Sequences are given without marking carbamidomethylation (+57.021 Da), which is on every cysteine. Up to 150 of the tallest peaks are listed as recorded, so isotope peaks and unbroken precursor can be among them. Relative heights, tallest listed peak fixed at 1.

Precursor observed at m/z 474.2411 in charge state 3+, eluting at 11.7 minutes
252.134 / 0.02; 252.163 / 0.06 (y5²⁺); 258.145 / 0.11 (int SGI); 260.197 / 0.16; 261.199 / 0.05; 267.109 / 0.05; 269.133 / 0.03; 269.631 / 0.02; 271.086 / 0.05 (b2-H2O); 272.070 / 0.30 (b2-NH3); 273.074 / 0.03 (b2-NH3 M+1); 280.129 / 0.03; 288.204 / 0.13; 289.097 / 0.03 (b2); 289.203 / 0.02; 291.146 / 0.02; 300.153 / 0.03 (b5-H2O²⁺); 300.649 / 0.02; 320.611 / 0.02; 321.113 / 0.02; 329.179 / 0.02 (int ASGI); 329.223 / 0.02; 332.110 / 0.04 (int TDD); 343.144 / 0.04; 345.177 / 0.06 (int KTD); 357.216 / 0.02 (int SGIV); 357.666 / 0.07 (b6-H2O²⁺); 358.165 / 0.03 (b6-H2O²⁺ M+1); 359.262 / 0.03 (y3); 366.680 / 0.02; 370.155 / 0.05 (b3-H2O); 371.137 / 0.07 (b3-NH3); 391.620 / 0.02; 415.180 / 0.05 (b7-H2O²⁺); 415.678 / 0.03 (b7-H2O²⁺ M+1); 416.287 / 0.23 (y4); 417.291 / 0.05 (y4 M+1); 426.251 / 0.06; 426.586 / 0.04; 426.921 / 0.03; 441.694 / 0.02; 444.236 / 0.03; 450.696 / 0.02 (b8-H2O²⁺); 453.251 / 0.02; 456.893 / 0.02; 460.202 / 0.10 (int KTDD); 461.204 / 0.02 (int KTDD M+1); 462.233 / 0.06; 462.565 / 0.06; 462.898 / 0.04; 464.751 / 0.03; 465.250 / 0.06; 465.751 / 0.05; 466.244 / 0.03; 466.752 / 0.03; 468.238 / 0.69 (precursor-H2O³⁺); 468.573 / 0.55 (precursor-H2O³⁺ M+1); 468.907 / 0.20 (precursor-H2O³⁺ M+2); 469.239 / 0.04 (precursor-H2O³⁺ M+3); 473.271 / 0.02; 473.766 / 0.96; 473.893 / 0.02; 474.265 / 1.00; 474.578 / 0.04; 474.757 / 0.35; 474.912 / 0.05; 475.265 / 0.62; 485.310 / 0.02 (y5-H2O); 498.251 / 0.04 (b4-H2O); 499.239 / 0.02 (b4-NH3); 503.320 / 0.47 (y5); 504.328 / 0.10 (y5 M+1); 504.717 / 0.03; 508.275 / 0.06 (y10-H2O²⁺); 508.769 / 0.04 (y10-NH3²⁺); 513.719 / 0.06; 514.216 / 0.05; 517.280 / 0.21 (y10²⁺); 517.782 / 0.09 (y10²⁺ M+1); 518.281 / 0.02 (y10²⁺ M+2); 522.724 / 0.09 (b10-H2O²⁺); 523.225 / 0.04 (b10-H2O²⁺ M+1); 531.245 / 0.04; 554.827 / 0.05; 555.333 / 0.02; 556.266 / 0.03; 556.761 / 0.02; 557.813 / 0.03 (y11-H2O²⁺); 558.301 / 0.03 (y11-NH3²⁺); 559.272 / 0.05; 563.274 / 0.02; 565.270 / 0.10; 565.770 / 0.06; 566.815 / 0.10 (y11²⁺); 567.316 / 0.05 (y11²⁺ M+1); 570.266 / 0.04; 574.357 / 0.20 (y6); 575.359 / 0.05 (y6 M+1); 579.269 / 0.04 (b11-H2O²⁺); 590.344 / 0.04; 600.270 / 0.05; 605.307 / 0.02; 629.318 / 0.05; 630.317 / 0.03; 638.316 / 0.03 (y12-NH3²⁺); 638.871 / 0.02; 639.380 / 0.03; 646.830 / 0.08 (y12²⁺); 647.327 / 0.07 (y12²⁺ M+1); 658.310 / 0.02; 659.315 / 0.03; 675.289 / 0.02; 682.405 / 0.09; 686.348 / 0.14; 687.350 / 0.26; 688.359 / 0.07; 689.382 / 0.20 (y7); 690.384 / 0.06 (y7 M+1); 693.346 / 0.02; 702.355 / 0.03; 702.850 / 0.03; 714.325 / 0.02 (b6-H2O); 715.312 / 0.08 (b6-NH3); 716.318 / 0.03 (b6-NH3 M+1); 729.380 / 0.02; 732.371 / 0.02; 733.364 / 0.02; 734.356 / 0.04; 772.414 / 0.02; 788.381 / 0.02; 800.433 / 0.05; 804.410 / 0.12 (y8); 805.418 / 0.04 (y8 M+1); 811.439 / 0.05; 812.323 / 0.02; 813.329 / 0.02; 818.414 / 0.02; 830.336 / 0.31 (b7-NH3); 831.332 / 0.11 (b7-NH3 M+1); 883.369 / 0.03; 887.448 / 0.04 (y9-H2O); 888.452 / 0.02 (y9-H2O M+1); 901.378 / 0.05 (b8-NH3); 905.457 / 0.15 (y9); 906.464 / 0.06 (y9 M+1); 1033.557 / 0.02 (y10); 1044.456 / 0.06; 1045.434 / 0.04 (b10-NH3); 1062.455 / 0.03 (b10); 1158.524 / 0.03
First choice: QCVKTDDASGIVK
Posterior probability: 0.98
Not ruled out: n/a
PTMs: only the fixed ones
Calculated mass: 1419.7028 Da
Intensity explained: 50%
Order not fixed by the main ion series: I11-K13

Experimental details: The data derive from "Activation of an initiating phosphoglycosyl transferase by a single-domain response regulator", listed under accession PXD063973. The sample derives from Myxococcus xanthus DK 1622. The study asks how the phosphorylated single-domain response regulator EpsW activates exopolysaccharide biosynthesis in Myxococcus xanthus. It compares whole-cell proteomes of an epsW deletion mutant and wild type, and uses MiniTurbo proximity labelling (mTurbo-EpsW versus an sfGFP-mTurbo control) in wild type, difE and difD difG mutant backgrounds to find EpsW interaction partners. Recorded for this sample: strain: DK1622 background; material: cells. The proteins had been digested by trypsin. Instrument = Orbitrap Exploris 480; fragmentation = HCD.